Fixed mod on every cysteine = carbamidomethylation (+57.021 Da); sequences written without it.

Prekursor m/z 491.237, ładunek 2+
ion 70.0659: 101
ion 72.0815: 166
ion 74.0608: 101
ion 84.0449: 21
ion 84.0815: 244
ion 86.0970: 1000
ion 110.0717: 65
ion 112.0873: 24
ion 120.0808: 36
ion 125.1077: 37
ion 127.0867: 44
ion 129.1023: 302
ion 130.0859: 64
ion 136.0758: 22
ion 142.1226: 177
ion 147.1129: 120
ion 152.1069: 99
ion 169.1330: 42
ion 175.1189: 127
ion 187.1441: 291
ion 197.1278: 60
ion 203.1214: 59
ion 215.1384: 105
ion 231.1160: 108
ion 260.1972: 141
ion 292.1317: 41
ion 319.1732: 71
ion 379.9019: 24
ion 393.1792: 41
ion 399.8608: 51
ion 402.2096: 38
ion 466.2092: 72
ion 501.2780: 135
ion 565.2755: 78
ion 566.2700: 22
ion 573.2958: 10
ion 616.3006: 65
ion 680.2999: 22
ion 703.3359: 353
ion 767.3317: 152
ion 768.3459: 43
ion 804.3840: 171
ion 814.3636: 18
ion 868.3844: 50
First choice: LTSDVM[+15.9949]GSR (almost certain)
Modified residues: oxidation on M6
Bonds covered: 7 of 8
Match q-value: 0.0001
Order not fixed by the main ion series: G7-S8
Matched peaks:
imm(V): 72.0815
imm(T): 74.0608
imm(L/I): 86.0970
imm(R-NH3): 112.0873
y1: 175.1189
a2: 187.1441
b2-H2O: 197.1278
b2: 215.1384
y3: 319.1732
y4-CH4SO: 402.2096
y4: 466.2092
y5-CH4SO: 501.2780
y5: 565.2755
y6-CH4SO: 616.3006
y6: 680.2999
y7-CH4SO: 703.3359
y7: 767.3317
y8-CH4SO: 804.3840
y8: 868.3844

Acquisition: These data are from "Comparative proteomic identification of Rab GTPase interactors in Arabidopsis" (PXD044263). Sample organism: Arabidopsis thaliana. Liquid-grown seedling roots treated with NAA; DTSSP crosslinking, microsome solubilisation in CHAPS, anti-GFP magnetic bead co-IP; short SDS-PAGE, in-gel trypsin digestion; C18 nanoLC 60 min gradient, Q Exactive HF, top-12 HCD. Sample details: strain: Col-0; material: roots; treatment: naphthyl acetic acid; dose: 5 µM; time: 3 days after treatment (17 days growth); medium: 0.3x Murashige and Skoog, 1% sucrose, liquid; extract: anti-GFP co-immunoprecipitation of crosslinked microsomes. The digestion used trypsin.